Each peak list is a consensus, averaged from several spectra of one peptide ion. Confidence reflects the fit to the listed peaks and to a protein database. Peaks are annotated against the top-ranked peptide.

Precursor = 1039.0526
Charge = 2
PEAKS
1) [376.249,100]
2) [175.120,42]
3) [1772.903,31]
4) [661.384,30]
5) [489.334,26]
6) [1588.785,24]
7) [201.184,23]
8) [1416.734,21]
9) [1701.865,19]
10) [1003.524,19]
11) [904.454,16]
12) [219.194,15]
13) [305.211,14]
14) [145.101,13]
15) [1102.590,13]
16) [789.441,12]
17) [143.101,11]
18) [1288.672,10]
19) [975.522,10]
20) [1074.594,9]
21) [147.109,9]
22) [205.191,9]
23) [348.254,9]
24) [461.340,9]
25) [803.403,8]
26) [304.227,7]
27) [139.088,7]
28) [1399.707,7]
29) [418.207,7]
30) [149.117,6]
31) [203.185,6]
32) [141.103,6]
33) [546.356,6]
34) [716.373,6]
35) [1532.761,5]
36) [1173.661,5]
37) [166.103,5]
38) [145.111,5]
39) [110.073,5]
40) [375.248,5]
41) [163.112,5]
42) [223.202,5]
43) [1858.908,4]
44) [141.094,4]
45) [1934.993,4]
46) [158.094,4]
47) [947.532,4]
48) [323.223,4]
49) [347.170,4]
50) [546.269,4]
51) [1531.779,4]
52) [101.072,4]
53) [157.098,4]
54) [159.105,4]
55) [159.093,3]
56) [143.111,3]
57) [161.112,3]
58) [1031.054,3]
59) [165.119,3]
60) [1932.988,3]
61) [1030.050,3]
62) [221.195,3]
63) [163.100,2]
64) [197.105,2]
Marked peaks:
175.120	y(1) +R
347.170	y(3) +GD
418.207	y(4) +A
546.269	y(5) +Q
716.373	y(7) +GL
803.403	y(8) +S
904.454	y(9) +T
1003.524	y(10) +V
1102.590	y(11) +V
1288.672	y(12) +W
1416.734	y(13) +Q
1531.779	y(14) +D
1588.785	y(15) +G
1701.865	y(16) +I
376.249	b(1) +[+304.2054]-A
489.334	b(2) +I
546.356	b(3) +G
661.384	b(4) +D
789.441	b(5) +Q
975.522	b(6) +W
1074.594	b(7) +V
1173.661	b(8) +V
158.094	y(1)-NH3
1399.707	y(13)-NH3
348.254	a(1)
461.340	a(2)
947.532	a(6)
1030.050	precursor-H2O++
101.072	imm(Q)
159.093	imm(W)
305.211	cleaved tag
1532.761	y(14) M+1
Leading candidate: [+304.2054]-AIGDQWVVTSGLQAGDR 99%
Elemental formula: C83[13C]7H145N26[15N]O29
Explained intensity: 67%
Cleavages seen: 14 of 16
Protein match: Multidrug resistance protein MdtE (mdtE, P37636)
Residues: 338-354
Taxon: Escherichia coli
Stretches of unproven order: G11-L12, G15-D16

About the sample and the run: The sample material stems from Escherichia coli. Method used for fragmentation: HCD.